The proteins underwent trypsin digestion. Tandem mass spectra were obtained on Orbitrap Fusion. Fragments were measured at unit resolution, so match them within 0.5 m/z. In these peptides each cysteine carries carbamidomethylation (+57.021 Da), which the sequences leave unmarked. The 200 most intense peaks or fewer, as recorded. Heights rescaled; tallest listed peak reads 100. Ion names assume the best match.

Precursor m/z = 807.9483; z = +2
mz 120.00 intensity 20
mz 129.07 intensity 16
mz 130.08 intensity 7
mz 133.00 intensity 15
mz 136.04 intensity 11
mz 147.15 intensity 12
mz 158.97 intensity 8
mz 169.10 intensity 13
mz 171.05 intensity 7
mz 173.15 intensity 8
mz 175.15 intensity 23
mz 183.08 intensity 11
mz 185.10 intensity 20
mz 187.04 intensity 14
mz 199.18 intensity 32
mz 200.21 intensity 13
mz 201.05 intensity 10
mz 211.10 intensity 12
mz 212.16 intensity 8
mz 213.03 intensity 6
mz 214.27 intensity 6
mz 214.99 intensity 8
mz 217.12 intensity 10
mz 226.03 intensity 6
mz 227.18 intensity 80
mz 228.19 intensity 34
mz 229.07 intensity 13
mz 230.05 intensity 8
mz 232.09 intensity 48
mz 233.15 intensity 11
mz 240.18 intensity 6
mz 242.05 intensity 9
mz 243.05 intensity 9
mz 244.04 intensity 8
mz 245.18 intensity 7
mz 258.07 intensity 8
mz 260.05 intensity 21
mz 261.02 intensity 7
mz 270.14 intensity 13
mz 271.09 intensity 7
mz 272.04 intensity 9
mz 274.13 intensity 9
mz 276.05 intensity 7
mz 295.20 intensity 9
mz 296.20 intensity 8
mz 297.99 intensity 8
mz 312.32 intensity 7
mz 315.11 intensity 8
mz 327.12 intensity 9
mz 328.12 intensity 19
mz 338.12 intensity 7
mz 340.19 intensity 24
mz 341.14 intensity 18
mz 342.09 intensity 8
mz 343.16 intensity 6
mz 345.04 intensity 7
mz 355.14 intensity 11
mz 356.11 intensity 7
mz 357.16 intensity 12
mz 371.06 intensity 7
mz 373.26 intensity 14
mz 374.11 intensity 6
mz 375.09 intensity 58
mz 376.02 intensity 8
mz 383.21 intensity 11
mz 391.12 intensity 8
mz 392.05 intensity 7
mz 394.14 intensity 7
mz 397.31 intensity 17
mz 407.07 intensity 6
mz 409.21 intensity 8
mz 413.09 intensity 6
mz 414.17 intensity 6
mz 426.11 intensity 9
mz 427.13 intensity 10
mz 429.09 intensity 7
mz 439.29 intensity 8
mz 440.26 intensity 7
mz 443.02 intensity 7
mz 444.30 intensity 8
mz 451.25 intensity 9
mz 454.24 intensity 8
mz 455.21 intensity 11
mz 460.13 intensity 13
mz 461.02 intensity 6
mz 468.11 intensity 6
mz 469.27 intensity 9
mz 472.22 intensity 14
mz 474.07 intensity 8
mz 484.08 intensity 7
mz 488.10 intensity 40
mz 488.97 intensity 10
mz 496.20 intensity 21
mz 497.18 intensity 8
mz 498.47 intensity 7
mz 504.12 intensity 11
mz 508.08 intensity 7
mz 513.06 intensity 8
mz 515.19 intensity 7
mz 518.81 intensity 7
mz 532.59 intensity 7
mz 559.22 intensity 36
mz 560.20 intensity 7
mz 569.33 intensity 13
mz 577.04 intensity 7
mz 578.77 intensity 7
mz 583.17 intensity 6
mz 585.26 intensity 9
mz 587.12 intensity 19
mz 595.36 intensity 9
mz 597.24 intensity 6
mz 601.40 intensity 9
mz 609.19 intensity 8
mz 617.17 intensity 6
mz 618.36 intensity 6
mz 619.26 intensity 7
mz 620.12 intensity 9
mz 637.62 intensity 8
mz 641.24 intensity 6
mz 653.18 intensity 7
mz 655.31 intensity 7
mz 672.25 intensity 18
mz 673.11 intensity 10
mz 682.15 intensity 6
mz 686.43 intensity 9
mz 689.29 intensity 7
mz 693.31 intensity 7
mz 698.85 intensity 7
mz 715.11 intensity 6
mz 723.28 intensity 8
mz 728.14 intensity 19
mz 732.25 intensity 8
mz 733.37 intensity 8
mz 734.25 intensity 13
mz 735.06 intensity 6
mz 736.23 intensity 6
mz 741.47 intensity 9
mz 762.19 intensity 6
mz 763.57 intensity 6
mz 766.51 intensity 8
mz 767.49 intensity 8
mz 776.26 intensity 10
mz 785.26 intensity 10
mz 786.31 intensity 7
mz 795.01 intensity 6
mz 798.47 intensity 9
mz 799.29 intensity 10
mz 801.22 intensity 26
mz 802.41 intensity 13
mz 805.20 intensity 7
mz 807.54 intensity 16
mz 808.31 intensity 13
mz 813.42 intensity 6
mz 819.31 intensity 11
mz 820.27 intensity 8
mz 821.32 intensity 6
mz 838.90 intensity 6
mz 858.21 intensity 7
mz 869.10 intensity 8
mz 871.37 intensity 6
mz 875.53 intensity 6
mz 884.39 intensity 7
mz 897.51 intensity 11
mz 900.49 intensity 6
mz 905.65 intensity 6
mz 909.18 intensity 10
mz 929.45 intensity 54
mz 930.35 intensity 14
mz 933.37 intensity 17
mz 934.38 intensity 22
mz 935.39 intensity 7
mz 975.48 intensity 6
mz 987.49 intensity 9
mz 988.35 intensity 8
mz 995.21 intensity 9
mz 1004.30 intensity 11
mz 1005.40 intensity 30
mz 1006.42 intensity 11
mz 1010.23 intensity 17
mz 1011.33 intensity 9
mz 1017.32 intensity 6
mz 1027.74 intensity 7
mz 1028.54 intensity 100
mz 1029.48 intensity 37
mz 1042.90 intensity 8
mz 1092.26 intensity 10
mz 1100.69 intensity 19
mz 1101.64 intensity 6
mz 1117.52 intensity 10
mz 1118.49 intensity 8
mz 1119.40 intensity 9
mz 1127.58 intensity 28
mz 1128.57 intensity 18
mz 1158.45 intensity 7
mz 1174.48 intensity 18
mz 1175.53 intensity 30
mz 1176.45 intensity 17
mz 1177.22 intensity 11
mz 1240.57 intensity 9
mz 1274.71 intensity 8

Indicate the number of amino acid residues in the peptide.
Length: 14 residues.

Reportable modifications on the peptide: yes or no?
No, none.

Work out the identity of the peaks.
175.15 (y1) | 274.13 (y2) | 373.26 (y3) | 472.22 (y4) | 559.22 (y5) | 672.25 (y6) | 929.45 (y8) | 1028.54 (y9) | 1127.58 (y10) | 260.05 (b2) | 375.09 (b3) | 488.10 (b4) | 587.12 (b5) | 355.14 (y3-H2O) | 454.24 (y4-H2O) | 455.21 (y4-NH3) | 655.31 (y6-NH3) | 242.05 (b2-H2O) | 133.00 (a1) | 232.09 (a2) | 460.13 (a4) | 376.02 (b3 M+1) | 488.97 (b4 M+1) | 560.20 (y5 M+1) | 673.11 (y6 M+1) | 930.35 (y8 M+1) | 1029.48 (y9 M+1) | 1128.57 (y10 M+1)

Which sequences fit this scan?
CVDLVVQELSVVVR
Assignment confidence: very high, 99%